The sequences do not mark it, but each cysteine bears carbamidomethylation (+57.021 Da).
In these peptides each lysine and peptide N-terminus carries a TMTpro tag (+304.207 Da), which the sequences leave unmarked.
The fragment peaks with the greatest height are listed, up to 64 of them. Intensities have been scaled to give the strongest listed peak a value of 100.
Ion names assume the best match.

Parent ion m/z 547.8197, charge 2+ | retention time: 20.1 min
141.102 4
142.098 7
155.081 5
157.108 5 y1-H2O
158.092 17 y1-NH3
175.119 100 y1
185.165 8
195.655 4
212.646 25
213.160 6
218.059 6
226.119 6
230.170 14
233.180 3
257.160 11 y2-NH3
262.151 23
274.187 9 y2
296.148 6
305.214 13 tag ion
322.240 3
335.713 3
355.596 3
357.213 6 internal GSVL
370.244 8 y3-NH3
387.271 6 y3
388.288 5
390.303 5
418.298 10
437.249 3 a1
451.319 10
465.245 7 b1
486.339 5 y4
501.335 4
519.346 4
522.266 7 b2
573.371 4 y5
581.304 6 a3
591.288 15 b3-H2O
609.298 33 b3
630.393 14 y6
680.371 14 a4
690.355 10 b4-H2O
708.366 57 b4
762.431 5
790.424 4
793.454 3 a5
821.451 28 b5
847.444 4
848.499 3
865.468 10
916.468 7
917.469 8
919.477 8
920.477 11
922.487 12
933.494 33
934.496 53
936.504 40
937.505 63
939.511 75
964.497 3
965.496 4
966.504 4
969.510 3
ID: CGSVLVR (prob. 99%)
Chemical formula: C40[13C]7H84N12[15N]2O13S
Precursor mass error: +0.9 ppm
Bonds covered: 6 of 6
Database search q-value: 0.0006
Observed mass: 1093.625 Da
Residues the ladder does not order: none

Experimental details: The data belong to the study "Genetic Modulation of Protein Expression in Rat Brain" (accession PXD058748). Sample organism: Rattus norvegicus. Sample details: material: whole brain. The proteins were cleaved with trypsin. Spectra were acquired by HCD fragmentation; the instrument was Orbitrap Fusion.